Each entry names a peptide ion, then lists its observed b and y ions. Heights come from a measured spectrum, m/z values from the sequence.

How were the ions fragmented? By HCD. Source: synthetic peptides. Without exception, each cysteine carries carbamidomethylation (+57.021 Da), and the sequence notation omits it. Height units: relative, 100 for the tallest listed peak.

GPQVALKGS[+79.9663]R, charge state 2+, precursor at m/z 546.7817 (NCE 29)
155.081	24 = b2
175.119	34 = y1
283.140	100 = b3
382.208	52 = b4
453.246	43 = b5
518.271	10 = y9++
566.330	36 = b6
640.318	20 = y5
711.355	50 = y6
810.423	37 = y7

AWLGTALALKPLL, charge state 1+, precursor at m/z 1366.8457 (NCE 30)
258.124	29 = b2
342.239	42 = y3
371.208	18 = b3
428.229	9 = b4
470.334	53 = y4
529.277	20 = b5
583.418	14 = y5
600.314	73 = b6
654.455	12 = y6
713.398	55 = b7
767.539	7 = y7
784.435	100 = b8
897.519	40 = b9
1025.614	15 = b10
1122.667	15 = b11
1235.751	7 = b12

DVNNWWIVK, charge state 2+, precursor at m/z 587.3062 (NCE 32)
147.113	65 = y1
215.103	52 = b2
246.181	58 = y2
329.146	10 = b3
359.265	35 = y3
443.188	10 = b4
545.345	52 = y4
629.268	10 = b5
731.424	39 = y5
845.467	32 = y6
959.510	100 = y7

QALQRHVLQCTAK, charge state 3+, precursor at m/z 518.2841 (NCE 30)
147.113	59 = y1
200.103	9 = b2
218.150	14 = y2
313.187	9 = b3
367.706	18 = b6++
417.241	14 = b7++
478.753	9 = y8++
479.228	18 = y4
537.812	14 = b9++
556.803	23 = y9++
607.287	27 = y5
617.827	9 = b10++
620.833	27 = y10++
668.351	9 = b11++
677.375	100 = y11++
703.870	14 = b12++
712.893	68 = y12++
720.371	82 = y6
734.406	14 = b6
819.439	23 = y7

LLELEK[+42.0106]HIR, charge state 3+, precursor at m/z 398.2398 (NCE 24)
175.119	11 = y1
227.175	17 = b2
288.203	11 = y2
298.187	8 = y4++
356.218	3 = b3
362.709	9 = y5++
419.251	39 = y6++
425.262	19 = y3
483.772	100 = y7++
540.314	84 = y8++
595.367	14 = y4
724.410	19 = y5
837.494	12 = y6
966.537	2 = y7

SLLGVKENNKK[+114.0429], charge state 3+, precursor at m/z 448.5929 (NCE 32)
201.123	56 = b2
261.156	29 = y1
389.251	12 = y2
437.741	47 = y6++
487.275	51 = y7++
503.294	8 = y3
515.786	63 = y8++
572.328	100 = y9++
617.337	20 = y4
746.379	38 = y5
874.474	30 = y6
973.543	5 = y7
1030.564	6 = y8

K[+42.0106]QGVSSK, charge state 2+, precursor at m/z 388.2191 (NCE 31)
147.113	60 = y1
234.145	34 = y2
299.171	31 = b2
303.166	9 = y6++
321.177	55 = y3
356.193	13 = b3
455.261	3 = b4
477.267	100 = y5
605.325	32 = y6

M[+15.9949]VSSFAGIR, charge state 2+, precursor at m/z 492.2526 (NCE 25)
175.119	3 = y1
247.111	30 = b2
288.203	1 = y2
334.143	9 = b3
345.224	9 = y3
416.262	12 = y4
421.175	1 = b4
563.330	11 = y5
650.362	22 = y6
737.394	100 = y7
836.462	7 = y8

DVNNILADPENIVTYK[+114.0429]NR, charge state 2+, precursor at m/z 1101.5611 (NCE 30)
175.119	3 = y1
215.103	9 = b2
289.162	7 = y2
329.146	14 = b3
443.188	61 = b4
531.300	14 = y3
556.273	59 = b5
669.357	10 = b6
674.354	3 = y10++
694.363	12 = y4
740.394	6 = b7
795.411	24 = y5
823.928	1 = y13++
855.421	4 = b8
894.479	20 = y6
1007.563	6 = y7
1121.606	9 = y8
1250.649	2 = y9
1308.643	1 = b12
1347.702	100 = y10
1462.729	29 = y11
1533.766	32 = y12
1646.850	27 = y13
1759.934	2 = y14

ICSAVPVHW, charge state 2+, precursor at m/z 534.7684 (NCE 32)
205.097	7 = y1
269.642	2 = y4++
274.122	31 = b2
342.156	67 = y2
361.154	5 = b3
432.191	4 = b4
441.224	4 = y3
478.226	10 = y8++
531.260	2 = b5
538.277	100 = y4
637.346	17 = y5
708.383	13 = y6
727.381	1 = b7
795.415	54 = y7
955.445	18 = y8

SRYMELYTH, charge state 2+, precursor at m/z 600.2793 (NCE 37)
156.077	100 = y1
244.140	3 = b2
257.124	14 = y2
407.204	1 = b3
420.188	2 = y3
538.244	3 = b4
667.287	28 = b5
780.371	21 = b6
943.434	10 = b7
1044.482	3 = b8

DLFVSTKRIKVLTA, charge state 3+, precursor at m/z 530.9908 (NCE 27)
191.103	3 = y2
229.118	17 = b2
376.187	7 = b3
515.343	2 = y9++
558.859	21 = y10++
608.393	41 = y11++
681.927	100 = y12++
700.935	4 = b12++
751.459	2 = b13++

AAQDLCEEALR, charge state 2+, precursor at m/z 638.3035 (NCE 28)
143.081	19 = b2
175.119	14 = y1
271.140	15 = b3
288.203	11 = y2
359.240	15 = y3
386.167	21 = b4
389.182	7 = y6++
445.724	3 = y7++
488.283	19 = y4
499.251	10 = b5
567.266	35 = y9++
602.785	9 = y10++
617.325	33 = y5
659.282	2 = b6
777.356	100 = y6
890.440	46 = y7
917.367	2 = b8
988.404	3 = b9
1005.467	95 = y8
1133.526	18 = y9

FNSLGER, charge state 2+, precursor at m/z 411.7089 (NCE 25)
175.119	7 = y1
262.119	31 = b2
304.162	2 = y2
349.151	6 = b3
361.183	55 = y3
474.267	21 = y4
561.299	100 = y5
675.342	44 = y6